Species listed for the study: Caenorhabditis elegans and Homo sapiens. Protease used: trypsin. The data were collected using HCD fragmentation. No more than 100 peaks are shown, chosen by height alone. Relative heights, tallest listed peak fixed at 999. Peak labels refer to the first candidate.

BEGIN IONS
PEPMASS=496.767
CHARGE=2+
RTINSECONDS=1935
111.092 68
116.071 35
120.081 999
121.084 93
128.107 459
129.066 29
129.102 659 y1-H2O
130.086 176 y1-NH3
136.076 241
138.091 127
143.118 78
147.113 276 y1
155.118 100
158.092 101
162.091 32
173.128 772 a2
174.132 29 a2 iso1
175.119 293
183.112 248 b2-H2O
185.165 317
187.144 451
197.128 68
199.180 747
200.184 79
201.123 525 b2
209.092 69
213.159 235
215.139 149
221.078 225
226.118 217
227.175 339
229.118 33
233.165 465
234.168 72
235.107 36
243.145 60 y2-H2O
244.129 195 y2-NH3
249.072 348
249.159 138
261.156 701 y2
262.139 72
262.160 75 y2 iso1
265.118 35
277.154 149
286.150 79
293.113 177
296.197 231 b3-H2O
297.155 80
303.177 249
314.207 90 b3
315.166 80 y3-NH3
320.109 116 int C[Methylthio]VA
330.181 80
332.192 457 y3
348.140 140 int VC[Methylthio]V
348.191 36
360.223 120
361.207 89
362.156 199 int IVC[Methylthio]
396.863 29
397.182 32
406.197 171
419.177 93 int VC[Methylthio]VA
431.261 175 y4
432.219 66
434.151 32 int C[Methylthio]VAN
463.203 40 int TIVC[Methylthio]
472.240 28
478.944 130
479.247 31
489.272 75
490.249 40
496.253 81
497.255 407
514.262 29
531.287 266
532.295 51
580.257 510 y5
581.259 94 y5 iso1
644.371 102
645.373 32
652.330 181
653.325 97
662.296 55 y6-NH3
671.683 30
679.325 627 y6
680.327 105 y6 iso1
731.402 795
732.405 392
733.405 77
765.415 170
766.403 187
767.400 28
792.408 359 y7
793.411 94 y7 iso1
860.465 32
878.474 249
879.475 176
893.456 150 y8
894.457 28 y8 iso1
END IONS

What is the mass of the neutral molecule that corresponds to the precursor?
991.519 Da, found by subtracting 1.00728 from the m/z and multiplying the difference by 2.

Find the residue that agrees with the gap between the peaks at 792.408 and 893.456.
Gap 101.048: threonine (T), residue mass 101.048.

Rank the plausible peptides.
VTIVC[Methylthio]VANK [99%]

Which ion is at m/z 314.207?
m/z 314.207 is identified as b3, representing the first 3 residues (VTI), charge 1+.

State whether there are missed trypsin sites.
No, none.

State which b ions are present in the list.
b2 and b3.